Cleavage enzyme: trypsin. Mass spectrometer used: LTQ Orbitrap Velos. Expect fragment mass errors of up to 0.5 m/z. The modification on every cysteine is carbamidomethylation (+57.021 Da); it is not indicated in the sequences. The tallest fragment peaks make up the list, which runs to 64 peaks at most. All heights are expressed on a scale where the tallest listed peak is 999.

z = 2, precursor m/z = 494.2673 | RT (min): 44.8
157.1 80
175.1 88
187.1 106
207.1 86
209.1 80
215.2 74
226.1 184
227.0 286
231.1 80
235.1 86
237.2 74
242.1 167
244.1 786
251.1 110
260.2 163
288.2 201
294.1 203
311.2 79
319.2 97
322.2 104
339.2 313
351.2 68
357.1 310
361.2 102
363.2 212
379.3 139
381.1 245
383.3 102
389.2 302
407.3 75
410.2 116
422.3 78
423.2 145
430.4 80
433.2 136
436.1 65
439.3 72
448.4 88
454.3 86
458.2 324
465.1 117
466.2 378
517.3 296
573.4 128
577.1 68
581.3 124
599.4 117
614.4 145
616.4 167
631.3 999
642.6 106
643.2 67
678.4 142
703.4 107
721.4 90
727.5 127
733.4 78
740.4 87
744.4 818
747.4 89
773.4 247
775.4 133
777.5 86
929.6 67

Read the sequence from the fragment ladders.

Neutral mass 986.520 Da (precursor m/z 494.2673, 2+).

y series, read from the C-terminus, beginning at water plus a proton (19.018):
y1 175.1: +156.1 = R
y2 288.2: +113.1 = L/I
y3 389.2: +101.0 = T
y4 517.3: +128.1 = K/Q
y5 631.3: +114.0 = N
y6 744.4: +113.1 = L/I
MH+ - last y ion: 243.1 = a mass that would fit D + K/Q, or E + N, or G + W, or R + S

b series, reading in from the N-terminus, initial value a proton (1.007):
b2 244.1: +243.1 = a mass that would fit D + K/Q, or E + N, or G + W, or R + S
b3 357.1: +113.0 = L/I
b5 599.4: +242.3 = a mass that would fit E + L/I, or K/Q + N
Last b ion to whole peptide (MH+, less water): 370.1 = an unassigned stretch

The steps fix (243.1 Da)LN(K/Q)TLR, where a mass stands for residues that they leave open. L stands for leucine or isoleucine, which have the same mass.

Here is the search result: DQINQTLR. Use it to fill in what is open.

243.1: DQ, 243.086 by calculation
Total: 986.515 Da calculated, 986.520 Da from the precursor.

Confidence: confident
Annotation:
* 157.1 = y1-H2O
* 175.1 = y1
* 226.1 = b2-H2O
* 227.0 = b2-NH3
* 244.1 = b2
* 288.2 = y2
* 339.2 = b3-H2O
* 357.1 = b3
* 389.2 = y3
* 517.3 = y4
* 581.3 = b5-H2O
* 599.4 = b5
* 631.3 = y5
* 744.4 = y6